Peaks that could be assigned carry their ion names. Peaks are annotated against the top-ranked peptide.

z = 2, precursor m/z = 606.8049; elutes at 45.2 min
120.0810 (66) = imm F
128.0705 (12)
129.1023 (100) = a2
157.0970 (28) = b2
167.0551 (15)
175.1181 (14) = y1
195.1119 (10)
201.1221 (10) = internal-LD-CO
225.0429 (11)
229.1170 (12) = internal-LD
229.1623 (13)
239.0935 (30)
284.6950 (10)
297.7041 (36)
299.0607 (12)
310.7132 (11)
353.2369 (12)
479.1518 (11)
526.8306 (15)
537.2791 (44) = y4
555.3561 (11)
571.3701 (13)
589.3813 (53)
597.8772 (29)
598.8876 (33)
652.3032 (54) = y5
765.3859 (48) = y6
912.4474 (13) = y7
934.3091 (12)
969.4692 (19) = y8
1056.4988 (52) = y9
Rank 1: GVSGFLDQYAR
Reliability: 0.99
Mods: none
Theoretical neutral mass: 1211.5935 Da
Precursor mass error: +1.5 ppm
Intensity explained: 57%
Bonds covered: 7 of 10
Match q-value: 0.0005
Order not fixed by the main ion series: G1-V2, Q8-A10

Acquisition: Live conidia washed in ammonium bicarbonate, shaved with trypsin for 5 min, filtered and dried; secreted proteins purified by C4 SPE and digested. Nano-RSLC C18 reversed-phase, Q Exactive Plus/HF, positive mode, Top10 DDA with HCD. The sample was digested using trypsin.